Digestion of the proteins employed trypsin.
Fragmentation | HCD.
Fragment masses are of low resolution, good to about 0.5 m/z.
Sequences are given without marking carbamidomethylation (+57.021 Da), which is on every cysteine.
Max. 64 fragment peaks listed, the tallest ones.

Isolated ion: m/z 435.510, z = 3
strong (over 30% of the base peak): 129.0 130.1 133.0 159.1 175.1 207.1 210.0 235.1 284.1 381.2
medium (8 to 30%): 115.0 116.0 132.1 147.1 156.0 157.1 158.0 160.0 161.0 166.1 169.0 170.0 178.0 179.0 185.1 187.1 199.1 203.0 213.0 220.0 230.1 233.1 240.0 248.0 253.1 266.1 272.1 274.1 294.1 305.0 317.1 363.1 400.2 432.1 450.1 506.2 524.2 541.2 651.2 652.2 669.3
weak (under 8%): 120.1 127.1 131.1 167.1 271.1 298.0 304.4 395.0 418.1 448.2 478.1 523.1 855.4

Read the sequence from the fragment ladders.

A neutral mass of 1303.508 Da follows from the precursor at m/z 435.510 with charge 3+.

y series from the C-terminal end, starting value H2O + H+ (19.018):
y1 147.1: +128.1 = K/Q
y2 284.1: +137.0 = H
y3 381.2: +97.1 = P
y4 541.2: +160.0 = C(+57.02)
y5 669.3: +128.1 = K/Q
y6 855.4: +186.1 = W
Last y ion to whole peptide (MH+): 449.1 = a gap, left open

Stepping through the b ions from the N-terminus, beginning from a proton (1.007):
b2 248.0: +247.0 = a gap that may be C(+57.02) + S (this step gives no order)
b4 450.1: +202.1 = a gap that may be A + M, or D + S, or T + T (this step gives no order)

Together the steps give (247.0 Da)(202.1 Da)W(K/Q)CPH(K/Q), with each open stretch written as its mass.

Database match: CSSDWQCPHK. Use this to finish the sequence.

247.0 = C(+57.02)S (calculated 247.063)
202.1 = SD (calculated 202.059)
Its calculated mass is 1303.507 Da, and the precursor gives 1303.508.

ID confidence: confident
Assigned peaks:
  147.1 y1
  284.1 y2
  381.2 y3
  541.2 y4
  271.1 y4++
  669.3 y5
  855.4 y6
  248.0 b2
  450.1 b4
  129.0 y1-H2O
  130.1 y1-NH3
  266.1 y2-H2O
  363.1 y3-H2O
  523.1 y4-H2O
  524.2 y4-NH3
  652.2 y5-NH3
  230.1 b2-H2O
  317.1 b3-H2O
  432.1 b4-H2O
  133.0 a1
  220.0 a2
  159.1 immonium W